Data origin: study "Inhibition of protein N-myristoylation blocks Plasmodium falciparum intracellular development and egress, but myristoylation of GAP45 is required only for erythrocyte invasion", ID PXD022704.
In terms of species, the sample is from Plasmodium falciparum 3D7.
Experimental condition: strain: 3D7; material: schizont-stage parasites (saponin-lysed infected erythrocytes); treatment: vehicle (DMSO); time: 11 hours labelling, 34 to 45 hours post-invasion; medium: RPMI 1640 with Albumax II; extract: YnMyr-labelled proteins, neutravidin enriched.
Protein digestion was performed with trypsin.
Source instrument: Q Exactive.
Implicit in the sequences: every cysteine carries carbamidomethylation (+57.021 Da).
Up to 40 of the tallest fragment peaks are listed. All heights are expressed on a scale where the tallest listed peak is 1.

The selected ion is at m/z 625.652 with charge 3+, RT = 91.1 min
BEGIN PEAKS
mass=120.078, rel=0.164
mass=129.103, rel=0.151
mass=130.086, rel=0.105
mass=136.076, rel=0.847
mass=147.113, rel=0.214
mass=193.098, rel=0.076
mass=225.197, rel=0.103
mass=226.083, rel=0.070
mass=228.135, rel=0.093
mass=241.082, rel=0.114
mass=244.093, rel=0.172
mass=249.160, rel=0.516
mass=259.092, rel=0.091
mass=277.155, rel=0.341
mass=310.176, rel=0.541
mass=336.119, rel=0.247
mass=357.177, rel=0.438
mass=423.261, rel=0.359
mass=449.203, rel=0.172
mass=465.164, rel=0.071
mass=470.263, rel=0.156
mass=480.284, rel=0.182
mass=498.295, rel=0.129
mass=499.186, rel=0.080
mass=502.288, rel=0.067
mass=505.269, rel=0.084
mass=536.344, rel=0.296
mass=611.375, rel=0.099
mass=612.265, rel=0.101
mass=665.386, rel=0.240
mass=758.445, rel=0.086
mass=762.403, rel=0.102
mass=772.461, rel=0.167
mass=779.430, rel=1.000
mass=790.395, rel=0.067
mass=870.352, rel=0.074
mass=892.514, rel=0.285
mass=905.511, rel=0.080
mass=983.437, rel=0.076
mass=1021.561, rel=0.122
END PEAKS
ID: YLIDGYEEINELLYK
Confidence: almost certain, 99%
Modified residues: none
Molecular formula: C88H131N17O28
Matched intensity: 82%
Backbone bonds with an ion: 10 of 14
Protein match: Merozoite surface protein 1 (MSP1, Q8I0U8)
Protein positions: 181-195
Organism: Plasmodium falciparum
Measured neutral mass: 1873.934 Da
Order taken from the database: Y1-L2, I3-D4, G5-E7
Assigned peaks: y6 at 779.430, imm. Y at 136.076, y2 at 310.176, a2 at 249.160, int EIN at 357.177, y3 at 423.261, b2 at 277.155, y4 at 536.344, y7 at 892.514, int DGY at 336.119, y5 at 665.386, y1 at 147.113, int NE at 244.093, int IDGY at 449.203, int INEL at 470.263, y1-H2O at 129.103, y8 at 1021.561, int EE-H2O at 241.082, y1-NH3 at 130.086, y6-NH3 at 762.403, int IN at 228.135, int EE at 259.092, b4 at 505.269, b8 at 983.437, int DGYE at 465.164, int NE-H2O at 226.083